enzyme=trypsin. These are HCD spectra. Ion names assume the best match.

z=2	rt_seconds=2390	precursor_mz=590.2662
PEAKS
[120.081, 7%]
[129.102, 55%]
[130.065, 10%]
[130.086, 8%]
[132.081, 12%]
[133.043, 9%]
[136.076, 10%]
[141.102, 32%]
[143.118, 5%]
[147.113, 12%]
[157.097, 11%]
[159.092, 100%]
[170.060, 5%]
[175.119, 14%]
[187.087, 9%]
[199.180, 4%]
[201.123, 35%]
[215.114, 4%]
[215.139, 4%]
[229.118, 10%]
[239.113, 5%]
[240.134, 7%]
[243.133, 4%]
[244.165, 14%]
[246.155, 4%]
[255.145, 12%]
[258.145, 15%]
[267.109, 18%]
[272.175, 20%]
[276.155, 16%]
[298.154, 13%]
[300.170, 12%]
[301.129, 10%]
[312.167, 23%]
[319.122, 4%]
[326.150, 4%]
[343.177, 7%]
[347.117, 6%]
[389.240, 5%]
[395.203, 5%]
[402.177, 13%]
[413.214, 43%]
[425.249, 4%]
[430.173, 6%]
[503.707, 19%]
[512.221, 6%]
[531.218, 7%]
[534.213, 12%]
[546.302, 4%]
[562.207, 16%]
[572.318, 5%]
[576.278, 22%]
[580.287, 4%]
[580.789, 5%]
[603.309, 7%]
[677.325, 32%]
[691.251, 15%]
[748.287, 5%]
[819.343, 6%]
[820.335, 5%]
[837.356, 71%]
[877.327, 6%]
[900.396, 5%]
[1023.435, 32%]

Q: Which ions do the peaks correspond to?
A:
- y1+, 147.113
- y2+, 276.155
- y3+, 413.214
- y4+, 576.278
- y5+, 677.325
- y6+, 837.356
- y7+, 1023.435
- y7++, 512.221
- b1+, 157.097
- b2+, 343.177
- y1-NH3+, 130.086
- y2-H2O+, 258.145
- y3-H2O+, 395.203
- y6-H2O+, 819.343
- y6-NH3+, 820.335
- y7-NH3++, 503.707
- a1+, 129.102
- internal HE-CO, 239.113
- internal HE, 267.109
- internal YH, 301.129
- internal WC(+57.02)-CO, 319.122
- internal WC(+57.02), 347.117
- internal TYH, 402.177
- internal YHE, 430.173
- internal TYHE, 531.218
- internal C(+57.02)TYH, 562.207
- immonium C(cam), 133.043
- immonium Y, 136.076
- immonium W, 159.092

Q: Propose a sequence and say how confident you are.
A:
1. (+43.01)-LWC(+57.02)TYHEK (prob. 0.99)

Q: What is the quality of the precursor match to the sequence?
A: The calculated m/z comes out at 590.2662, for an error of 0.0 ppm.

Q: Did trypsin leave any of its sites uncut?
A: Count: 0.

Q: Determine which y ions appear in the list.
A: y1, y2, y3, y4, y5, y6 and y7.

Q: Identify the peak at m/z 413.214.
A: m/z 413.214: y3+, the last 3 residues (HEK), charge 1+.